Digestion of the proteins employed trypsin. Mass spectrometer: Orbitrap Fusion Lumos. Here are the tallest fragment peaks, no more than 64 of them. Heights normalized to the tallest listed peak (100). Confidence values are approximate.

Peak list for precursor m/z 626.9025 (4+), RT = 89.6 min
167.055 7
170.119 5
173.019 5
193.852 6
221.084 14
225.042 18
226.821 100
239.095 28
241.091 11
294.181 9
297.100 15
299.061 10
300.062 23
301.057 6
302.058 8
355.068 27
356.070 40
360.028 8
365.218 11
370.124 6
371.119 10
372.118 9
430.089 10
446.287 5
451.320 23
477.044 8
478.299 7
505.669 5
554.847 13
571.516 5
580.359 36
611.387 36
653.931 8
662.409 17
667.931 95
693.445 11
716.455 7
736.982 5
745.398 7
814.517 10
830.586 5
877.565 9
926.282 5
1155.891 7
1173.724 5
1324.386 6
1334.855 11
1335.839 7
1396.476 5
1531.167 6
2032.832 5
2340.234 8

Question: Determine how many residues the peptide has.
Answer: A total of 14 residues.

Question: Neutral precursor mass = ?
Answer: 2503.581 Da, obtained as 4 × (m/z − 1.00728).

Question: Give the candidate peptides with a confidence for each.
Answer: (tmtpro)-EIK(tmtpro)ELLPPVALLEK(tmtpro)
Estimated confidence: 99%

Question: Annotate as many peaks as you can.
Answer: 451.320 [y1+ +K(tmtpro)], 580.359 [y2+ +E], 693.445 [y3+ +L], 877.565 [y5+ +AL], 554.847 [b4++], 611.387 [b5++ +L], 1334.855 [b6+ +L], 667.931 [b6++], 716.455 [b7++ +P], 814.517 [b9++ +PV], 294.181 [PPV internal], 365.218 [PPVA internal], 478.299 [PPVAL internal]

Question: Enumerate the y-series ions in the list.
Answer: y1, y2, y3 and y5.

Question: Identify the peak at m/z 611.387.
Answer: m/z 611.387 corresponds to b5++, i.e. the first 5 residues (EIKEL), charge 2+.